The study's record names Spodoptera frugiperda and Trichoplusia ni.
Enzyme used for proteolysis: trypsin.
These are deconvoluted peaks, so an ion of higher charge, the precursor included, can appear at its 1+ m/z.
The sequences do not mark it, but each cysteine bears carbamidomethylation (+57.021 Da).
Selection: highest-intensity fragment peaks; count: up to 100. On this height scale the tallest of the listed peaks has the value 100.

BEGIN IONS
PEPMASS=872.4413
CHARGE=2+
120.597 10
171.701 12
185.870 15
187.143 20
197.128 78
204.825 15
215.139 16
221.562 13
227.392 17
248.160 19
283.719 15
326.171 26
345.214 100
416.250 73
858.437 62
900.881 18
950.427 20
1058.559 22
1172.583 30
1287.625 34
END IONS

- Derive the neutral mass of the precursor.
  1742.868 Da, calculated as (m/z − 1.00728) × 2.

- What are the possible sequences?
  LTELDNSIDNNVAPTK [very high, 99%]

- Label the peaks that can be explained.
  y(3) = 345.214; b(2)-H2O = 197.128; y(4) = 416.250; y(8) = 858.437; y(12) = 1287.625; y(11) = 1172.583; b(3)-H2O = 326.171; y(10) = 1058.559; a(2) = 187.143; y(2) = 248.160; b(2) = 215.139

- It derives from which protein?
  Neural/ectodermal development factor IMP-L2-like (LOC113505698, A0A7E5WVW4, Trichoplusia ni), residues 28 to 43.

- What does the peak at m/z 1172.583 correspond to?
  The ion y(11) accounts for m/z 1172.583: the last 11 residues (NSIDNNVAPTK), charge 1+.

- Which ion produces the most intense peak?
  At m/z 345.214: y(3), corresponding to the last 3 residues (PTK), charge 1+.

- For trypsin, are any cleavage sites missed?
  No missed sites.